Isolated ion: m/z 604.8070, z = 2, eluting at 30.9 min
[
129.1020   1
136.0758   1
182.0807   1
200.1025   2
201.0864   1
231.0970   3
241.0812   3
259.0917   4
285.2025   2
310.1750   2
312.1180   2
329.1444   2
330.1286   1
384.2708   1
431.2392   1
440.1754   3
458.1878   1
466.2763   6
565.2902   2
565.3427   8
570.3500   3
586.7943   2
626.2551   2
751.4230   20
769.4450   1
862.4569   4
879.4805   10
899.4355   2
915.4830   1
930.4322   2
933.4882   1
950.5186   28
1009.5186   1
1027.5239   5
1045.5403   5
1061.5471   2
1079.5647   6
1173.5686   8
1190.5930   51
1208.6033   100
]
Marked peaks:
1208.6033,p
950.5186,y7
751.4230,y5
879.4805,y6
565.3427,y4
466.2763,y3
1079.5647,y8
1027.5239,b8
259.0917,b2
862.4569,y6-NH3
241.0812,b2-H2O
231.0970,a2
570.3500,int WVRK
440.1754,b4-H2O
329.1444,int EAQ
312.1180,b3-H2O
899.4355,b7
310.1750,y2
1061.5471,y8-H2O
626.2551,b5-H2O
136.0758,Y immonium
384.2708,int VRK
458.1878,b4
330.1286,b3
933.4882,y7-NH3
182.0807,y1
1009.5186,b8-H2O
Interpretation: EEAQWVRKY
Match probability: 0.99
Competing matches: n/a
Mods: none
Calculated mass: 1207.5986 Da
Share of listed intensity explained: 74%
Bonds covered: 8 of 8
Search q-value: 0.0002
Protein match: Serine protease FAM111B (FAM111B, Q6SJ93)
Position in protein: 407-415
Precursor neutral mass: 1207.599 Da

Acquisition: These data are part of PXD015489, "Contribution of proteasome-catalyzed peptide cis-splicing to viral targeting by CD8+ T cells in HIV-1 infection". Species sampled: Homo sapiens. Sample details: strain: C8166; material: T cell line cells; treatment: HIV-1 IIIB infection; extract: HLA class I-bound peptides (W6/32 immunoprecipitation). No enzymatic digestion preceded the measurement of these peptides. Note that the instrument was Orbitrap Fusion Lumos.